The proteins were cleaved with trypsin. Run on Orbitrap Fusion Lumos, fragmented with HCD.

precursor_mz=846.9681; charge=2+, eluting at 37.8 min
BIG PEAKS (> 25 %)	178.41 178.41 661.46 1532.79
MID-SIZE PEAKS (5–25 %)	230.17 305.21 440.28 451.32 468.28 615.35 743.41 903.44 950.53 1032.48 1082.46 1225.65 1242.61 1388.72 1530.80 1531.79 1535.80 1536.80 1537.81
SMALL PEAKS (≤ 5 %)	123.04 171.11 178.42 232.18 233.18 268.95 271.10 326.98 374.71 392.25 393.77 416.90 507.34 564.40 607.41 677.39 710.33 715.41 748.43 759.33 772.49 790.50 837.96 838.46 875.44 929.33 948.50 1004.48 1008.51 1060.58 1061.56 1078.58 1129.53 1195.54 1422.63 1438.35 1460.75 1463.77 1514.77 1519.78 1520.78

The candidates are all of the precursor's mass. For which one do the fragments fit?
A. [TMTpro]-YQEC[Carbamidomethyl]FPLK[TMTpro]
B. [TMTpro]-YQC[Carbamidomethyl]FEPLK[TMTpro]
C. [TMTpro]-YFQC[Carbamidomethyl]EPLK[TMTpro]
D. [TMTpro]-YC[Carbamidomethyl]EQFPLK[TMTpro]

It's C: [TMTpro]-YFQC[Carbamidomethyl]EPLK[TMTpro]. Matches among the b and y ions: 8 for A, 10 for B, 14 for C and 8 for D.

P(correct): 99%
Fragment matches:
ion	m/z
y3	661.46
b5	1032.48
b1	468.28
y1	451.32
b3	743.41
y7	1225.65
whole tag	305.21
b2	615.35
b4	903.44
a1	440.28
b7	1242.61
y5	950.53
b6	1129.53
y4-H2O	772.49
a5	1004.48
y4	790.50
a4	875.44
y6	1078.58
y2	564.40
y6-NH3	1061.56
precursor-NH3++	838.46
y6-H2O	1060.58
a3	715.41
precursor-H2O++	837.96